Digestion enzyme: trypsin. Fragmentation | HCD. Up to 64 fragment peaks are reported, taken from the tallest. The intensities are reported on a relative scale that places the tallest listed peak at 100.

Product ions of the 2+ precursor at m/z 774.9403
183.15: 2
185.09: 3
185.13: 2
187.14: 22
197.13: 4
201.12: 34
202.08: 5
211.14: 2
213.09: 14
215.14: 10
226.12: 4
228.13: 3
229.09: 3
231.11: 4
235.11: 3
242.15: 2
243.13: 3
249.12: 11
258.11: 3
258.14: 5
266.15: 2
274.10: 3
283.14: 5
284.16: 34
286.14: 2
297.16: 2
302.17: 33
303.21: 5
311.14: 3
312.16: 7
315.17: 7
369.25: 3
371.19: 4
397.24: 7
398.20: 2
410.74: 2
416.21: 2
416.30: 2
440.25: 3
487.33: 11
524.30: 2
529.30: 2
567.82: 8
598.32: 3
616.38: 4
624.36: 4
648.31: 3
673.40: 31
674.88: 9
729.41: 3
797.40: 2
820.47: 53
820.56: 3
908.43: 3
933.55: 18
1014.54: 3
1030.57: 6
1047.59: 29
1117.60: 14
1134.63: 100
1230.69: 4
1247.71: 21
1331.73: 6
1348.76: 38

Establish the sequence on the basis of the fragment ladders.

Converting the precursor at m/z 774.9403 (2+) to neutral mass gives 1547.866 Da.

y series from the C-terminal end, starting value H2O + H+ (19.018):
y2 303.21: +284.19 = maybe K + R; order not shown
y3 416.30: +113.09 = L/I
y4 487.33: +71.03 = A
y5 616.38: +129.05 = E
y6 673.40: +57.02 = G
y7 820.47: +147.07 = F
y8 933.55: +113.08 = L/I
y9 1047.59: +114.04 = N
y10 1134.63: +87.04 = S
y11 1247.71: +113.08 = L/I
y12 1348.76: +101.05 = T
Subtract the last y ion from the whole peptide (MH+): 200.11 = maybe L/I + S, or T + V; order not shown

Beginning at a proton (1.007), read the b ions from the N-terminus:
b2 201.12: +200.11 = maybe L/I + S, or T + V; order not shown
b3 302.17: +101.05 = T
b? 729.41: +427.24 = an unread stretch

Combined: [200.11 Da]TLSNLFGEAL[284.19 Da]. These steps give only the mass of each gap. Any L could be I.

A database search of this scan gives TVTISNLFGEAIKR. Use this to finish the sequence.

200.11 Da is TV, whose residues add up to 200.116.
284.19 Da is KR, whose residues add up to 284.196.
The whole peptide comes to 1547.867 Da, against 1547.866 measured.

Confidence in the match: 0.99
Ion assignments: int(AI) 185.13, int(TI-CO) 187.14, int(TI-H2O) 197.13, b2 201.12, int(SN) 202.08, int(TI) 215.14, int(NL) 228.13, int(GEA) 258.11, b3-H2O 284.16, int(ISN-H2O) 297.16, b3 302.17, y2 303.21, int(ISN) 315.17, int(GEAI) 371.19, b4-H2O 397.24, y7 2+ 410.74, int(TISN) 416.21, y3 416.30, y4 487.33, y9 2+ 524.30, y10 2+ 567.82, b6-H2O 598.32, y5 616.38, y11 2+ 624.36, y6 673.40, y12 2+ 674.88, b7 729.41, y7 820.47, y8 933.55, y9-NH3 1030.57, y9 1047.59, y10-NH3 1117.60, y10 1134.63, y11-NH3 1230.69, y11 1247.71, y12-NH3 1331.73, y12 1348.76